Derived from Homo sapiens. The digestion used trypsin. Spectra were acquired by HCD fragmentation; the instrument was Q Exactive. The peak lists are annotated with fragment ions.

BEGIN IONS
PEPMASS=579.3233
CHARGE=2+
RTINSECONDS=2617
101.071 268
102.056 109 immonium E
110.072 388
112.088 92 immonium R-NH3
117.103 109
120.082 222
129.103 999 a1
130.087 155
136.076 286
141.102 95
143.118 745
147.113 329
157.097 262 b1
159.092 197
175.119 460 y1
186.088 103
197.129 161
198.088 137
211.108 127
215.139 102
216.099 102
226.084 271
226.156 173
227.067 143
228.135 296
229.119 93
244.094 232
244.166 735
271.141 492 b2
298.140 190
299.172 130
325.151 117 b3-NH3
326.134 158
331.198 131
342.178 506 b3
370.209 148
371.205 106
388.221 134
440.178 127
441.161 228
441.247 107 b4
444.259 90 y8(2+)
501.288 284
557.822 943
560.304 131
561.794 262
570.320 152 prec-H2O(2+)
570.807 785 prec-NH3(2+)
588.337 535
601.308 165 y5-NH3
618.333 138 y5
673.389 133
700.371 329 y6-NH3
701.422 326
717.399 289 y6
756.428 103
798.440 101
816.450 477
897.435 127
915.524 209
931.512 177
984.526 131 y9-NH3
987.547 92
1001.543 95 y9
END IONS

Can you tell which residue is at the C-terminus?
The residue is arginine (R).

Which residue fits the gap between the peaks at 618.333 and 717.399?
A gap of 99.066 fits valine (V), residue mass 99.068.

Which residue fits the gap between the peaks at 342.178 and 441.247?
A residue mass of 99.068, that of valine (V), matches the observed gap of 99.069.

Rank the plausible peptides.
[+43.0058]-INAVVETGRR
Assignment confidence: 0.85
Not ruled out: n/a

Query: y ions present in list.
y1, y5, y6, y8 and y9.

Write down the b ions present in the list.
b1, b2, b3 and b4.

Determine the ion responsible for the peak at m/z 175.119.
It is y1 at m/z 175.119: the last residue (R), charge 1+.

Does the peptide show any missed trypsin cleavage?
Cleavage did not occur after R9; the total is 1.